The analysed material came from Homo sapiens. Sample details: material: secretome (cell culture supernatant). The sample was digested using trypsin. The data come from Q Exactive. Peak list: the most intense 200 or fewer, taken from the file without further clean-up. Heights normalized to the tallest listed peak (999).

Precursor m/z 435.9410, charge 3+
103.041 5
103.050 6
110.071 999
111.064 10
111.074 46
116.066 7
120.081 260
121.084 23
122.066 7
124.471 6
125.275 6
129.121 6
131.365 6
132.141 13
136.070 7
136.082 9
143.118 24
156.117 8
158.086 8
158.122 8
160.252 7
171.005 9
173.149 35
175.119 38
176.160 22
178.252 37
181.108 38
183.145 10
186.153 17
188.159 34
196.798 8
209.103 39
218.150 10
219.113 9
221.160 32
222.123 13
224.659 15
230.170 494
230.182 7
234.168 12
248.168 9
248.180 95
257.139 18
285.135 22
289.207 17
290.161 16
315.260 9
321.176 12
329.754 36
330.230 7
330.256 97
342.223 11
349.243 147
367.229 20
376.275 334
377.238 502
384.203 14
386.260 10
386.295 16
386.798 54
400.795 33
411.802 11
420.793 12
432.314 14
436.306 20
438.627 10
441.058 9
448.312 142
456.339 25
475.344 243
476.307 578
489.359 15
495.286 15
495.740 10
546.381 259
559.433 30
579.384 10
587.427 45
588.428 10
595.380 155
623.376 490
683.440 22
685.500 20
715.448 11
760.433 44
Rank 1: [+229.1629]-FVFHAVK[+229.1629]
Certainty: very high, 99%
Modifications: a TMT 6/10/11-plex tag on the N-terminus and a TMT 6/10/11-plex tag on K7 | Molecular formula: C59[13C]8H102N12[15N]2O12 | Monoisotopic mass: 1304.8011 Da | Mass error: +0.1 ppm | Explained intensity: 81% | Cleavages seen: 6 of 6 | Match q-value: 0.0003 | Protein's organism: Homo sapiens | Measured neutral mass: 1304.801 Da
Peak annotations:
110.071	imm H
111.074	imm H isotope
120.081	imm F
121.084	imm F isotope
181.108	internal HA-CO
209.103	internal HA
230.170	cleaved tag
257.139	internal FH-CO
285.135	internal FH
342.223	y4^2+
349.243	a1
376.275	y1
377.238	b1
384.203	internal VFH
448.312	a2
475.344	y2
476.307	b2
546.381	y3
595.380	a3
623.376	b3
683.440	y4
760.433	b4